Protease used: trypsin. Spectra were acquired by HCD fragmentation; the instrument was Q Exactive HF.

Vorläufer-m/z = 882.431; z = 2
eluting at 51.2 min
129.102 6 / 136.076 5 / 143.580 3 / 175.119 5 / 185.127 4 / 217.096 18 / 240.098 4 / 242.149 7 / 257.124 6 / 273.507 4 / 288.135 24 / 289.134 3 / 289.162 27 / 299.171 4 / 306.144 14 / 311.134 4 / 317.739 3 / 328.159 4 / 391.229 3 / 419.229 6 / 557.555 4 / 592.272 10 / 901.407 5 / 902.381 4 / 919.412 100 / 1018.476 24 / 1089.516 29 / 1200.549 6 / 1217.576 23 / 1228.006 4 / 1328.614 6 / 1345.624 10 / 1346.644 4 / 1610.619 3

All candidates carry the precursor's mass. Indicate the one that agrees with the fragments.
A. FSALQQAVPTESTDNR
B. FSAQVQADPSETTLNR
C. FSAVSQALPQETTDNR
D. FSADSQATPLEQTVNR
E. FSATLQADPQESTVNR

A: FSALQQAVPTESTDNR. Matching the b and y ions to the spectrum gives 10 for A, 3 for B, 3 for C, 4 for D and 3 for E.

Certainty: very strong, 99%
Ion assignments:
175.12  y1
289.16  y2
592.27  y5
919.41  y8
1018.48  y9
1089.52  y10
1217.58  y11
1345.62  y12
306.14  b3
419.23  b4
901.41  y8-H2O
902.38  y8-NH3
1200.55  y11-NH3
1328.61  y12-NH3
217.10  b2-H2O
288.14  b3-H2O
185.13  int(AL)
242.15  int(LQ)
257.12  int(QQ)
299.17  int(QAV)
328.16  int(QQA)